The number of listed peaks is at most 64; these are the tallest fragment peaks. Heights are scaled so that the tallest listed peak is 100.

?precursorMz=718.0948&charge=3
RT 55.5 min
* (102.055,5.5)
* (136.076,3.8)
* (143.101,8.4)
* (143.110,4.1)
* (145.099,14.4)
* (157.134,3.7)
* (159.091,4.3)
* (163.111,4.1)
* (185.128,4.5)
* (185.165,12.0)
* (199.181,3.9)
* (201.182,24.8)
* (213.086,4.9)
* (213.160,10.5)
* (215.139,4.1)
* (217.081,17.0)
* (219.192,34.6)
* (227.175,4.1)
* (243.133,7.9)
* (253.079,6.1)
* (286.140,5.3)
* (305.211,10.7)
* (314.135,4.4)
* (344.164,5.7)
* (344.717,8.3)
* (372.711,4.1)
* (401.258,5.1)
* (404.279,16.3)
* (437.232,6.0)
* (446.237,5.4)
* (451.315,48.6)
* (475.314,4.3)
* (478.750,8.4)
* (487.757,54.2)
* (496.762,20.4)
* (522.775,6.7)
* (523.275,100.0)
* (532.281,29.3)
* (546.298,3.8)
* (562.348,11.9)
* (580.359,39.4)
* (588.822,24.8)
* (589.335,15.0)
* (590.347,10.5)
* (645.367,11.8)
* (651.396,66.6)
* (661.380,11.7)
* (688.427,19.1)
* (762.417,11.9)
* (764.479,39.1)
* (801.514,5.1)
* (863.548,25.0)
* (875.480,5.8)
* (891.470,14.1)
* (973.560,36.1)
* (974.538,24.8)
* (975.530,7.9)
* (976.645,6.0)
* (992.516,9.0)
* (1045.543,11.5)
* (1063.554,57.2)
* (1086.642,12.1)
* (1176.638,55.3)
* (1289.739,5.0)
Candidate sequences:
  (+304.21)-VGEATETALIVLAEK(+304.21) - secure, 99%
Formula: C82[13C]14H166N22[15N]2O30
Calculated monoisotopic mass: 2151.2612 Da
Backbone bonds with an ion: 12 of 14
Protein: Calcium-transporting ATPase sarcoplasmic/endoplasmic reticulum type (C7M84_004374, A0A3R7QFA6)
Location: 77-91
Species: Penaeus vannamei
Residues the ladder does not order: G2-E3, T5-E6
Marked peaks: y1 = 451.315 | y2 = 580.359 | y3 = 651.396 | y4 = 764.479 | y5 = 863.548 | b1 = 404.279 | b3 = 590.347 | b4 = 661.380 | b6 = 891.470 | b7 = 992.516 | b8 = 1063.554 | b9 = 1176.638 | b8-H2O = 1045.543 | a3 = 562.348 | internal AL-CO = 157.134 | internal AL = 185.128 | internal IV-CO = 185.165 | internal LI-CO = 199.181 | internal IV = 213.160 | internal LI = 227.175 | immonium E = 102.055 | intact tag = 305.211

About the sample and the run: Source organism: Penaeus vannamei. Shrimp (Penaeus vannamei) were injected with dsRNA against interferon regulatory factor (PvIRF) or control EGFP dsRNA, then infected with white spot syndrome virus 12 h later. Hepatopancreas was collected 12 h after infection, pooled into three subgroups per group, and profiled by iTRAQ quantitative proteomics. The sample: material: hepatopancreas; treatment: white spot syndrome virus infection; time: 12 h post infection. Protein cleavage by trypsin. The instrument was Q Exactive HF.